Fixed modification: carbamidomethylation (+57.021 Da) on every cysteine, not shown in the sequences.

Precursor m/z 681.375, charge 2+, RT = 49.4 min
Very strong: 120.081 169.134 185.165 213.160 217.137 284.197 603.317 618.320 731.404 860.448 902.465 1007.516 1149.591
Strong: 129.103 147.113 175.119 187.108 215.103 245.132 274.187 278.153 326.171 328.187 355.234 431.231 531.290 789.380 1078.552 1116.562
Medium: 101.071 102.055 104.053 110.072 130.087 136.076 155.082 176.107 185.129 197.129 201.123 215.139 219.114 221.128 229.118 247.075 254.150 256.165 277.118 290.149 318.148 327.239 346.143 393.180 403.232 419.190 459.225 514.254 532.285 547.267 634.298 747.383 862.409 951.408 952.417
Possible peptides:
1) VLAAFELSGAEVR [high]
Chemical formula: C61H100N16O19 | Share of listed intensity explained: 52% | Cleavages seen: 10 of 12 | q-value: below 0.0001 | Taxon: Photorhabdus laumondii | Order taken from the database: V1-L2, G9-A10
Ions assigned: 213.160 b2, 185.165 a2, 1149.591 y11, 1007.516 y9, 618.320 y6, 860.448 y8, 731.404 y7, 284.197 b3, 120.081 Imm-F, 1078.552 y10, 531.290 y5, 175.119 y1, 274.187 y2, 355.234 b4, 277.118 internal FE, 185.129 internal LA, 102.055 Imm-E, 256.165 internal LAA, 290.149 internal AAF, 532.285 y5 13C, 403.232 y3, 327.239 a4, 229.118 internal EV, 419.190 internal AAFE, 219.114 internal AF, 201.123 internal LS

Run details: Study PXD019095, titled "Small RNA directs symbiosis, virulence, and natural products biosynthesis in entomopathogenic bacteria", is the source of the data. Organism of origin: Photorhabdus laumondii. Peptides were generated by digestion with trypsin. Recorded on Q Exactive.